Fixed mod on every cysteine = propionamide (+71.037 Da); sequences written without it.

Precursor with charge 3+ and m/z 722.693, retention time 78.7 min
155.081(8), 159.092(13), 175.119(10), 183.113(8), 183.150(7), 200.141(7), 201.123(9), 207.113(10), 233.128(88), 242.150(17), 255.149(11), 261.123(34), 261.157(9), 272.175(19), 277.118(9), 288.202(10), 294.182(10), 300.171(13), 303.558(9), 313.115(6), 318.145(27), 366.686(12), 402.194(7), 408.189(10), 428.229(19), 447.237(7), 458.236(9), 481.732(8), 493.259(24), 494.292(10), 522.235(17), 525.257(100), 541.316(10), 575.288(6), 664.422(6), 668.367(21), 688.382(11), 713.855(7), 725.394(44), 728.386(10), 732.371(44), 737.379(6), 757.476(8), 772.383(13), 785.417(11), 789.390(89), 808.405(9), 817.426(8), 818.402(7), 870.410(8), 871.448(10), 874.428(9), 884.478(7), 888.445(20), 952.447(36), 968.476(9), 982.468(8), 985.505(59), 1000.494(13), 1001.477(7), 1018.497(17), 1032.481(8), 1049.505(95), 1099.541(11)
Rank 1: WLQLFEGSGVPYGPINNM(ox)K
Estimated confidence: 0.99
Theoretical neutral mass: 2165.0616 Da | Matched intensity: 77% | Bond coverage: 13 of 18 | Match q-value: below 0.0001 | Protein match: Succinyl-CoA:glutarate CoA-transferase (SUGCT, A0AAF6DME1) | Position in protein: 338-356 | Organism: Bos taurus | Order not shown by the fragments: W1-L2, S8-G9, P14-I15, N17-K19
Assigned peaks:
408.189  y3
522.235  y4
732.371  y6
366.686  y6^2
789.390  y7
952.447  y8
1049.505  y9
525.257  y9^2
300.171  b2
428.229  b3
541.316  b4
688.382  b5
817.426  b6
874.428  b7
1018.497  b9
277.118  y2-17
458.236  y4-64
668.367  y6-64
725.394  y7-64
985.505  y9-64
1032.481  y9-17
493.259  y9-64^2
1000.494  b9-18
1001.477  b9-17
1099.541  b10-18
272.175  a2
155.081  int(GP)
233.128  int(PY-28)
242.150  int(LQ)
261.123  int(PY)
261.157  int(LF)
318.145  int(PYG)
159.092  immonium W

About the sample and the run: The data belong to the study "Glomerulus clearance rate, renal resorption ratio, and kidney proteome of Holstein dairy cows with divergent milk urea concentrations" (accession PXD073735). The specimen is from Bos taurus. Conditions of this sample: strain: German Holstein; material: kidney cortex and medulla; medium: total mixed ration, 15% crude protein. Cleavage enzyme: trypsin. The experiment used Q Exactive HF as its mass spectrometer.